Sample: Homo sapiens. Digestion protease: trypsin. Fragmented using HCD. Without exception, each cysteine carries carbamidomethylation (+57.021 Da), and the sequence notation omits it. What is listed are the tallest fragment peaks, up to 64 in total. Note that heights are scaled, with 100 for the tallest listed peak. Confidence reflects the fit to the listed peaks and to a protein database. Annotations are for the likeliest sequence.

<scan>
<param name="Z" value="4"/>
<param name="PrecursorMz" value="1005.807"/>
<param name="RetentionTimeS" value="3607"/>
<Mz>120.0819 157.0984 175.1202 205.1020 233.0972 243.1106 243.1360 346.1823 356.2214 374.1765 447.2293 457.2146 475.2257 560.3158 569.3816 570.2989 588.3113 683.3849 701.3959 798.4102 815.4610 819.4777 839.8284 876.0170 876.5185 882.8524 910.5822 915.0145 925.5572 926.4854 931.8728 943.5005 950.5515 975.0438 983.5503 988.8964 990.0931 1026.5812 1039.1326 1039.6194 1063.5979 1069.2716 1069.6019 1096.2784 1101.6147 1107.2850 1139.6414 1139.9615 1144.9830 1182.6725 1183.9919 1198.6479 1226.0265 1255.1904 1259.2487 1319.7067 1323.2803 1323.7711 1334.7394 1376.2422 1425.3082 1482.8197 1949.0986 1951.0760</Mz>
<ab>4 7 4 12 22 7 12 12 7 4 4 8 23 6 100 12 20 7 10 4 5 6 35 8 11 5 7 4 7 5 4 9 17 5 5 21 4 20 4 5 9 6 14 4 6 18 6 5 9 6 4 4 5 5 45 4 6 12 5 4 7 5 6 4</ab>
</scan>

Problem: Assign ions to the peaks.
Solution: y5 at 569.3816, y23^2+ at 1259.2487, y23^3+ at 839.8284, b4 at 475.2257, b2 at 233.0972, y27^3+ at 988.8964, y28^3+ at 1026.5812, b5 at 588.3113, y30^3+ at 1107.2850, y26^3+ at 950.5515, y29^3+ M+1 at 1069.6019, a2 at 205.1020, b5-H2O at 570.2989, y24^2+ M+1 at 1323.7711, int LE at 243.1360, b3 at 346.1823, y16^2+ M+1 at 876.5185, b6 at 701.3959, b8 at 943.5005, y31^3+ at 1144.9830, y16^2+ at 876.0170, b4-H2O at 457.2146, b6-H2O at 683.3849, y8 at 910.5822, y26^2+ at 1425.3082, int LEL at 356.2214, y17^2+ at 925.5572, int NQ at 243.1106, y24^2+ at 1323.2803, y32^3+ at 1182.6725, a5 at 560.3158, y29^3+ at 1069.2716, y15^2+ at 819.4777, y27^2+ at 1482.8197, immonium F at 120.0819, int MLE at 374.1765, y1 at 175.1202, y19^2+ at 1039.1326, b7-NH3 at 798.4102, y35-H2O^2+ at 1951.0760, a4 at 447.2293

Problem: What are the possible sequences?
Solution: TMLELLNQLDGFQPNTQVKVIAATNRVDILDPALLR
Confidence: firm, 99%